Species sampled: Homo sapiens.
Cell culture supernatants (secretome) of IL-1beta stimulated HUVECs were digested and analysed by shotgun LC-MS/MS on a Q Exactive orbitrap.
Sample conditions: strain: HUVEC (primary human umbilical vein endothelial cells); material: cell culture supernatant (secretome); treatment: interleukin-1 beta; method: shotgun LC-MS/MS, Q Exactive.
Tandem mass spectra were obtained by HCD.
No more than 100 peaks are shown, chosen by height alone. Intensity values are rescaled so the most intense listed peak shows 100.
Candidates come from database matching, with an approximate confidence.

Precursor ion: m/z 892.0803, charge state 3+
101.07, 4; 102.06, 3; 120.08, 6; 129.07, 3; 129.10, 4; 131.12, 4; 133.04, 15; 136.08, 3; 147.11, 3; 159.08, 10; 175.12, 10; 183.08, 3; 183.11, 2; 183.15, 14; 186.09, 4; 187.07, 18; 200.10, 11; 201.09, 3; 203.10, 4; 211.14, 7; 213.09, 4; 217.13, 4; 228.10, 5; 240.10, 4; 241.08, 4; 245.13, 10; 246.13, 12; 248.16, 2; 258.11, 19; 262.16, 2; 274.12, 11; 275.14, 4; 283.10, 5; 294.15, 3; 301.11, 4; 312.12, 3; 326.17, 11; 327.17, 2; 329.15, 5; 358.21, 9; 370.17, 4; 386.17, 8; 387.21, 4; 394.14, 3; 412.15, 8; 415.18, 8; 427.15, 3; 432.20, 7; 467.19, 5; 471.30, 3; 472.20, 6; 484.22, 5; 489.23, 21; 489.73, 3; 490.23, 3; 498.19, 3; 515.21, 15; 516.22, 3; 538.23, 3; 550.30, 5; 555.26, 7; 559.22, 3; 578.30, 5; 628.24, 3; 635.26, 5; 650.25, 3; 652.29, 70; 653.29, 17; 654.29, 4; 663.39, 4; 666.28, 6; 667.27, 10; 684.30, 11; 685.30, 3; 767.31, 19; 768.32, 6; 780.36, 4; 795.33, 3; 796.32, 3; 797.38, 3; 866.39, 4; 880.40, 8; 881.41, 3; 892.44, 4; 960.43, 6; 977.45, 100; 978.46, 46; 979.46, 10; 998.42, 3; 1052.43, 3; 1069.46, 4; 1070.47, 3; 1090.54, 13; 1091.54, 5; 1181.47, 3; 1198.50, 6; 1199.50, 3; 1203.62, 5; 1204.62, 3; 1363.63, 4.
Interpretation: DAAQEPTGNNAEIC(+57.02)LLPLDYGPC(+57.02)R
Match confidence: 99%
Lower-ranked matches: none found
Mods: carbamidomethylation on C14 and carbamidomethylation on C23
Chemical formula: C112H176N32O40S2
Share of listed intensity explained: 76%
Bond coverage: 16 of 23
Order not fixed by the main ion series: D1-A2, P6-N10, I13-C14, P22-C23
Peak identities: imm. Q = 101.07, imm. E = 102.06, imm. C(cam) = 133.04, imm. Y = 136.08, a2 = 159.08, y1 = 175.12, internal AE-18 = 183.08, internal LP-28 = 183.15, internal NA = 186.09, b2 = 187.07, internal AQ = 200.10, internal AE = 201.09, internal LP = 211.14, b3-18 = 240.10, internal IC(+57.02)-28 = 246.13, b3 = 258.11, internal IC(+57.02) = 274.12, internal PLD = 326.17, internal PLD+i = 327.17, internal AQE = 329.15, internal PTGN = 370.17, b4 = 386.17, internal IC(+57.02)L = 387.21, y3-17 = 415.18, y3 = 432.20, y4-17 = 472.20, internal PTGNN = 484.22, y4 = 489.23, y4+i = 490.23, b5-17 = 498.19, b5 = 515.21, b5+i = 516.22, internal PTGNNA = 555.26, y5-17 = 635.26, y5 = 652.29, y5+i = 653.29, y5+2i = 654.29, y6 = 767.31, y6+i = 768.32, y7 = 880.40, y7+i = 881.41, y8-17 = 960.43, y8 = 977.45, y8+i = 978.46, y8+2i = 979.46, b10 = 998.42, b11-17 = 1052.43, b11 = 1069.46, b11+i = 1070.47, y9 = 1090.54, y9+i = 1091.54, b12-17 = 1181.47, b12 = 1198.50, b12+i = 1199.50, y10 = 1203.62, y10+i = 1204.62